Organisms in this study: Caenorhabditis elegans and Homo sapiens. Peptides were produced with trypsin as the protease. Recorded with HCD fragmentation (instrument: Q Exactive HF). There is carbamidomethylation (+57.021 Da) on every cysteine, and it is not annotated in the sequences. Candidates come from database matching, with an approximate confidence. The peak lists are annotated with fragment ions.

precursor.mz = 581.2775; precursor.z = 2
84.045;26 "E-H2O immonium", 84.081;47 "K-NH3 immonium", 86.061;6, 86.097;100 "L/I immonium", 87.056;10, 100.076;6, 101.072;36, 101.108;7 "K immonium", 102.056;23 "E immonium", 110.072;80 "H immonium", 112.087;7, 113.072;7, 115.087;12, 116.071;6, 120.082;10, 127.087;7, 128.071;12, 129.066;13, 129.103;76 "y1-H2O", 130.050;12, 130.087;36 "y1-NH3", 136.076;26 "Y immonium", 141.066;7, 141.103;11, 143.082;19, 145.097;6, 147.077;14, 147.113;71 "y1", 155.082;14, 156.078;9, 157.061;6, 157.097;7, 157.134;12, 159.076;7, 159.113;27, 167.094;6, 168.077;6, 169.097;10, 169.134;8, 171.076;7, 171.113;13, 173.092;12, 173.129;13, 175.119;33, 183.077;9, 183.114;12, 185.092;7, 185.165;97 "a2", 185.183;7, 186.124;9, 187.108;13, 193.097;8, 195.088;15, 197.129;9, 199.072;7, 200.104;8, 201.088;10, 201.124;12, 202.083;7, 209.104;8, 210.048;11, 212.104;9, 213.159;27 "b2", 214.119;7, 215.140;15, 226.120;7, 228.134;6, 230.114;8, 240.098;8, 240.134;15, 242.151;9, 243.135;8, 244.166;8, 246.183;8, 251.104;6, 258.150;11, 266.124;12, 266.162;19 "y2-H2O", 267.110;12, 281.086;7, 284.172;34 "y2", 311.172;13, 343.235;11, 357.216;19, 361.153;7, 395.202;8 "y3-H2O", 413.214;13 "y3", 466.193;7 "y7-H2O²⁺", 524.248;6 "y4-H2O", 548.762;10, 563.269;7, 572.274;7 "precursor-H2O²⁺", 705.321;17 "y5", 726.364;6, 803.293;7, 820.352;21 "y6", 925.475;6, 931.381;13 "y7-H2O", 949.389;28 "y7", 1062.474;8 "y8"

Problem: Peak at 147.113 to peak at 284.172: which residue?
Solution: It works out to 137.059, which fits histidine (H) (residue mass 137.059).

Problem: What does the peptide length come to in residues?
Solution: 9 residues.

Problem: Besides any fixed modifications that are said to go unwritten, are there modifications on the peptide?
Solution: Modifications to report: none.

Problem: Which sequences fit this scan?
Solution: VLEDYEEHK 0.99